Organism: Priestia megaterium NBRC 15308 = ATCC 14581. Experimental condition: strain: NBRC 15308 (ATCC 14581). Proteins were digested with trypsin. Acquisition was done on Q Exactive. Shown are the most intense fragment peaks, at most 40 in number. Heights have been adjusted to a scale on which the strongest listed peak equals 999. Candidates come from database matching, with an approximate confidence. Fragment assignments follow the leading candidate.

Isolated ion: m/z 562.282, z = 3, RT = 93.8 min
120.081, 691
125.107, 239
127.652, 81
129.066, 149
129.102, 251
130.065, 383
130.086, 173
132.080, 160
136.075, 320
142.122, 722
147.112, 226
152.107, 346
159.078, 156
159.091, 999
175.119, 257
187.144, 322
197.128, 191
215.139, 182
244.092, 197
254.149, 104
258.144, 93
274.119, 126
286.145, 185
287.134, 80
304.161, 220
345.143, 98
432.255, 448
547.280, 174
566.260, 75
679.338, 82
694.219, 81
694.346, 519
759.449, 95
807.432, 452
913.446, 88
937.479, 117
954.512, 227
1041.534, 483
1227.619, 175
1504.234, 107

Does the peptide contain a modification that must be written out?
No reportable modification.

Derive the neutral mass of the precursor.
1683.824 Da, where the mass equals 3 times (m/z − 1.00728).

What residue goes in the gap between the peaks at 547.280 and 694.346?
A gap of 147.066 fits phenylalanine (F), residue mass 147.068.

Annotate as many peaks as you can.
147.112 is y1, 432.255 is y3, 547.280 is y4, 694.346 is y5, 807.432 is y6, 954.512 is y7, 1041.534 is y8, 1227.619 is y9, 215.139 is b2, 129.102 is y1-H2O, 130.086 is y1-NH3, 258.144 is y2-H2O, 937.479 is y7-NH3, 197.128 is b2-H2O, 254.149 is b3-H2O, 187.144 is a2, 129.066 is int(GA), 159.078 is int(TG), 244.092 is int(GAD), 274.119 is int(WS), 120.081 is immonium F, 159.091 is immonium W

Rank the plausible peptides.
LTGADWSFLFDREK [99%]

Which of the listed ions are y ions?
y1, y3, y4, y5, y6, y7, y8 and y9.

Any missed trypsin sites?
1 found, after R12.